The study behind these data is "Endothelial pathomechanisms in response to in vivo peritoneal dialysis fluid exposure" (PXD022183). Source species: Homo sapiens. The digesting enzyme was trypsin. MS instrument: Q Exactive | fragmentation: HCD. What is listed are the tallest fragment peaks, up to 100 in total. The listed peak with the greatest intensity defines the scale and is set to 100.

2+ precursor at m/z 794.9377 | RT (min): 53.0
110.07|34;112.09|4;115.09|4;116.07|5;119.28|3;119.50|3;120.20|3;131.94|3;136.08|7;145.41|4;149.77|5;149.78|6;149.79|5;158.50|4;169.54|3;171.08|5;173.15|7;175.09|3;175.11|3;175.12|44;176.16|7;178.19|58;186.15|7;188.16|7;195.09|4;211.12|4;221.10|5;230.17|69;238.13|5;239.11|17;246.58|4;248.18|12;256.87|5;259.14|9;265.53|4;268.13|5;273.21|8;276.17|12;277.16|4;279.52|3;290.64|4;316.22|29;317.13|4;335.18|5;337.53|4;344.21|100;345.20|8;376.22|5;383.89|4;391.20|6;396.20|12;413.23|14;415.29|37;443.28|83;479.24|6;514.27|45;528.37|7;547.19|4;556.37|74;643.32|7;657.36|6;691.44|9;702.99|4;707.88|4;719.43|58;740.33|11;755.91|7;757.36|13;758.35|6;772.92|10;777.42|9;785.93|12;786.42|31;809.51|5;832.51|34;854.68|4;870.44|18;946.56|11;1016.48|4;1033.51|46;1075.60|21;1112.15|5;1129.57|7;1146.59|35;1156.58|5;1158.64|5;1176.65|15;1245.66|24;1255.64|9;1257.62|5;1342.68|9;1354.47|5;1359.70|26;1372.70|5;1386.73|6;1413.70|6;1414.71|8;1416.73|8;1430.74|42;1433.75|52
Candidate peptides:
  (tmt)-NVIYINETHTR | almost certain, 99%
Calculated monoisotopic mass: 1587.8572 Da
Share of listed intensity explained: 68%
Bond coverage: 10 of 10
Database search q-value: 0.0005
Organism: Homo sapiens
Precursor neutral mass: 1587.861 Da
Residues the ladder does not order: none
Fragment matches:
344.21 → b1
443.28 → b2
556.37 → b3
230.17 → whole tag
719.43 → b4
1033.51 → y8
514.27 → y4
175.12 → y1
415.29 → a2
1146.59 → y9
832.51 → b5
110.07 → imm. H
786.42 → parent-NH3²⁺
316.22 → a1
1245.66 → y10
1075.60 → b7
870.44 → y7
239.11 → internal TH
1176.65 → b8
413.23 → y3
757.36 → y6
396.20 → y3-NH3
276.17 → y2
785.93 → parent-H2O²⁺
946.56 → b6
740.33 → y6-NH3
259.14 → y2-NH3
691.44 → a4
528.37 → a3
136.08 → imm. Y
1129.57 → y9-NH3
643.32 → y5
657.36 → b9²⁺
391.20 → internal YIN
1158.64 → b8-H2O
221.10 → internal TH-H2O
376.22 → internal VIY
707.88 → b10²⁺
112.09 → imm. R-NH3
1016.48 → y8-NH3
277.16 → internal IY
211.12 → internal TH-CO